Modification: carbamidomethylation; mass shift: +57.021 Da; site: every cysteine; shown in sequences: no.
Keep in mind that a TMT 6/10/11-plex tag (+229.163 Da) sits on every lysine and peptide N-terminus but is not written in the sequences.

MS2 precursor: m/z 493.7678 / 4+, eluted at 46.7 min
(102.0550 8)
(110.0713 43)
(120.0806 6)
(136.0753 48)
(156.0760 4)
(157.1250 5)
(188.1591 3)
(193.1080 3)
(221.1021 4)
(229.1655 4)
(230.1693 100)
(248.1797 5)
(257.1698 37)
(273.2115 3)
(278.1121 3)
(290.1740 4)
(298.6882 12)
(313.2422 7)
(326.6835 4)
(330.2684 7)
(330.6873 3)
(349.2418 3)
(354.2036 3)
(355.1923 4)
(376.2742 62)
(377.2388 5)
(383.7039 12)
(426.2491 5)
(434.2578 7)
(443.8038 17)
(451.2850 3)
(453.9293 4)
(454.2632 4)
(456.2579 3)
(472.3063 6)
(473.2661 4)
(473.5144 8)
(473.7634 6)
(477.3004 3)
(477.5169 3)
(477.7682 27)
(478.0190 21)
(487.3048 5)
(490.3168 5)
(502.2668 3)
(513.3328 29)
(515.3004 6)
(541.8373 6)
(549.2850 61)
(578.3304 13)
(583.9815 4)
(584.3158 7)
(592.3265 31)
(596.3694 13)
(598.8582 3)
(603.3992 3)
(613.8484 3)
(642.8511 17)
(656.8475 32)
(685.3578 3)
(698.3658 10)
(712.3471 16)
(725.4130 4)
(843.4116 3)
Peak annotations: [(376.2742, "y1 +K"), (513.3328, "y2 +H"), (257.1698, "y2++"), (330.6873, "y3++ +M(+15.99)"), (377.2388, "b1 +F"), (434.2578, "b2 +G"), (549.2850, "b3 +D"), (712.3471, "b4 +Y"), (592.3265, "b6++ +NK"), (656.8475, "b7++ +E"), (596.3694, "y3-CH4SO"), (298.6882, "y3-CH4SO++"), (725.4130, "y4-CH4SO"), (349.2418, "a1"), (477.7682, "prec-CH4SO++++"), (278.1121, "int. YN"), (472.3063, "int. NK"), (487.3048, "int. KE"), (102.0550, "Imm-E"), (110.0713, "Imm-H"), (120.0806, "Imm-F"), (136.0753, "Imm-Y"), (230.1693, "tag ion"), (478.0190, "prec-CH4SO++++ iso1")]
First choice: FGDYNKEM(+15.99)HK (prob. 99%)
Modified residues: oxidation on M8
Calculated monoisotopic mass: 1971.0493 Da
Precursor error: -3.6 ppm
Explained intensity: 73%
Backbone bonds with an ion: 8 of 9
Protein match: Ezrin (Ezr, P26040)
Location: 134-143
Stretches of unproven order: N5-K6

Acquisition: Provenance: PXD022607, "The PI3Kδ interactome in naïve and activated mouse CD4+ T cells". Sample organism: Mus musculus. Sample details: material: CD4+ T cell blasts; extract: streptavidin affinity purification; mixed: p110δ-AviTag vs control pull-down, unstimulated vs TCR-stimulated. enzyme=trypsin. Peptides were fragmented with HCD and the spectra were recorded on Q Exactive Plus.